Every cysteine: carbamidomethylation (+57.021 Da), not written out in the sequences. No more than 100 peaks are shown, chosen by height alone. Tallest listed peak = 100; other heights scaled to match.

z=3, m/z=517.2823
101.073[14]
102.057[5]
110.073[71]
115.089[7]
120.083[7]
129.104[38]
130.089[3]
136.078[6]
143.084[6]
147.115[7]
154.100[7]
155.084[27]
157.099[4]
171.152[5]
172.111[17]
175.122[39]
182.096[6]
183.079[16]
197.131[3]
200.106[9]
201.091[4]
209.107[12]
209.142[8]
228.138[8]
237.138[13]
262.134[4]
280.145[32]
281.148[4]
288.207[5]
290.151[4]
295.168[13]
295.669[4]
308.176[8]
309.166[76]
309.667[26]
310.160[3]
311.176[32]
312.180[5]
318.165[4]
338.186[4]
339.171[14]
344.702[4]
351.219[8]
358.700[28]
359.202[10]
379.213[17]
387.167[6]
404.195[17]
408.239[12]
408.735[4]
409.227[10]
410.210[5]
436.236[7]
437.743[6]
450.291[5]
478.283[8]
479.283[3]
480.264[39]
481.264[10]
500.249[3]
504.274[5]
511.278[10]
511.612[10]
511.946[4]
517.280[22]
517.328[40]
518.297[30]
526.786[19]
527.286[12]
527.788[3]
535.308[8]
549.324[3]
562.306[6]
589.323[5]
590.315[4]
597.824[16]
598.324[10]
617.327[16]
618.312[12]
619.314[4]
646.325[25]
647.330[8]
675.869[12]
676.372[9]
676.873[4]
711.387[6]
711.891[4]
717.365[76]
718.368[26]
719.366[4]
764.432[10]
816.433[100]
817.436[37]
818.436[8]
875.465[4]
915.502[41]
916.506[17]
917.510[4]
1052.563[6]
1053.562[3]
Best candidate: QAGVAAHVVAEINDR [high, 99%]
Calculated mass: 1548.8009 Da | Precursor mass error: +15.6 ppm | Intensity explained: 80% | Cleavages seen: 12 of 14 | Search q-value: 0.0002 | Protein's organism: Brochothrix thermosphacta | Stretches of unproven order: G3-V4, E11-I12
Annotated peaks: y1 at 175.122 | y2 at 290.151 | y3 at 404.195 | y5 at 646.325 | y6 at 717.365 | y7 at 816.433 | y8 at 915.502 | y9 at 1052.563 | y9++ at 526.786 | y10++ at 562.306 | y11++ at 597.824 | y13++ at 675.869 | y14++ at 711.387 | b2 at 200.106 | y3-NH3 at 387.167 | y4-NH3 at 500.249 | b2-H2O at 182.096 | b2-NH3 at 183.079 | b4-H2O at 338.186 | b4-NH3 at 339.171 | b5-H2O at 409.227 | b5-NH3 at 410.210 | b6-H2O at 480.264 | b7-H2O at 617.327 | b7-NH3 at 618.312 | b7-H2O++ at 309.166 | b8-H2O++ at 358.700 | b9-H2O++ at 408.239 | a1 at 101.073 | a2 at 172.111 | prec-H2O+++ at 511.278 | prec+++ at 517.280 | internal AA-CO at 115.089 | internal GV-CO at 129.104 | internal AA at 143.084 | internal GV at 157.099 | internal AE at 201.091 | internal AH at 209.107 | internal HV-CO at 209.142 | internal IN at 228.138 | internal HV at 237.138 | internal AAH at 280.145 | internal AHV at 308.176 | internal VAAH at 379.213 | Imm-E at 102.057 | Imm-H at 110.073 | internal AAH 13C at 281.148 | b7-H2O++ 13C at 309.667 | b8-H2O++ 13C at 359.202 | b6-H2O 13C at 481.264 | prec-H2O+++ 13C at 511.612 | prec-H2O+++ 13C2 at 511.946 | y9++ 13C at 527.286 | y9++ 13C2 at 527.788 | y11++ 13C at 598.324 | b7-NH3 13C at 619.314 | y5 13C at 647.330 | y13++ 13C at 676.372 | y13++ 13C2 at 676.873 | y14++ 13C at 711.891 | y6 13C at 718.368 | y6 13C2 at 719.366 | y7 13C at 817.436 | y7 13C2 at 818.436 | y8 13C at 916.506 | y8 13C2 at 917.510 | y9 13C at 1053.562

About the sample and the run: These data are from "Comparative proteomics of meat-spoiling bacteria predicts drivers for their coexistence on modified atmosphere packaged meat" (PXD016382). The sample: material: bacterial cells; medium: meat simulation medium; time: exponential growth phase. Enzymatic digestion was performed using trypsin. Peptides were fragmented with HCD and the spectra were recorded on Q Exactive HF-X.